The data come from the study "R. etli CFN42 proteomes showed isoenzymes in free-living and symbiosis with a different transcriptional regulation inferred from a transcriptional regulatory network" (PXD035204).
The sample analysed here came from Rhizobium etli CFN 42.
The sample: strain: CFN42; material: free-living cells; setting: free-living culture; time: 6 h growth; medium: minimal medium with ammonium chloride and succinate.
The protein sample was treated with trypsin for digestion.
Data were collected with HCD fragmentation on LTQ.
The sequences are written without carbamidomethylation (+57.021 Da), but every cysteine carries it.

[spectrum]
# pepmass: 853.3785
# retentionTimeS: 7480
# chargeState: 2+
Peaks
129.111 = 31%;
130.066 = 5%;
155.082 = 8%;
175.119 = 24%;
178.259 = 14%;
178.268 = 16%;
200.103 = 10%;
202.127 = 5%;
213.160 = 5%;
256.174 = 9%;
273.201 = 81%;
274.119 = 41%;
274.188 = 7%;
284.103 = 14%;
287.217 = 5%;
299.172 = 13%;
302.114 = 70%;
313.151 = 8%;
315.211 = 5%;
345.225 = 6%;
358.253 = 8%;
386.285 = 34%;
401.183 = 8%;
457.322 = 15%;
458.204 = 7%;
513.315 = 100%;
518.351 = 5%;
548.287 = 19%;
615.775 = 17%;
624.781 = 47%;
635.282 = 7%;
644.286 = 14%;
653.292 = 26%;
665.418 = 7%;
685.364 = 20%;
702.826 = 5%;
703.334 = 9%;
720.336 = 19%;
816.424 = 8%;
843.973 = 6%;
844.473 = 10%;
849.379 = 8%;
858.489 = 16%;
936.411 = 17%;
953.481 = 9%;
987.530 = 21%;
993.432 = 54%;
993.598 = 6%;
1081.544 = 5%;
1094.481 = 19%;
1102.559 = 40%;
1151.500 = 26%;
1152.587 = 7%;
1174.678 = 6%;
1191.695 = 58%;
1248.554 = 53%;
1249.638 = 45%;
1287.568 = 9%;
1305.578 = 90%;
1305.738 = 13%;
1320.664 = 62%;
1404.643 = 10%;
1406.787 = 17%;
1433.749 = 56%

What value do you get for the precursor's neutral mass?
Computed: 1704.742 Da. Method: (m/z − 1.00728) × 2.

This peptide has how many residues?
16 amino acid residues.

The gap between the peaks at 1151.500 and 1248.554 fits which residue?
A difference of 97.054 is observed; it matches proline (P), residue mass 97.053.

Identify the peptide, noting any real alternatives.
DWVGPGTGSEGDMLER, probability 99%

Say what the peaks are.
1305.578: y13, 302.114: b2, 993.432: y9, 1248.554: y12, 624.781: y12^2+, 274.119: a2, 653.292: y13^2+, 1151.500: y11, 175.119: y1, 720.336: y6, 548.287: y4, 1094.481: y10, 615.775: y12-H2O^2+, 936.411: y8, 284.103: b2-H2O, 644.286: y13-H2O^2+, 1404.643: y14, 1287.568: y13-H2O, 155.082: internal GP, 849.379: y7, 313.151: internal GPGT, 401.183: b3, 458.204: b4, 702.826: y14^2+

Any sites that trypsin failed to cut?
No site was missed.

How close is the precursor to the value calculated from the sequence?
The calculated m/z is 853.3780, so the error is +0.6 ppm.

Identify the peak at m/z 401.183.
Identity of m/z 401.183: b3 - the first 3 residues (DWV), charge 1+.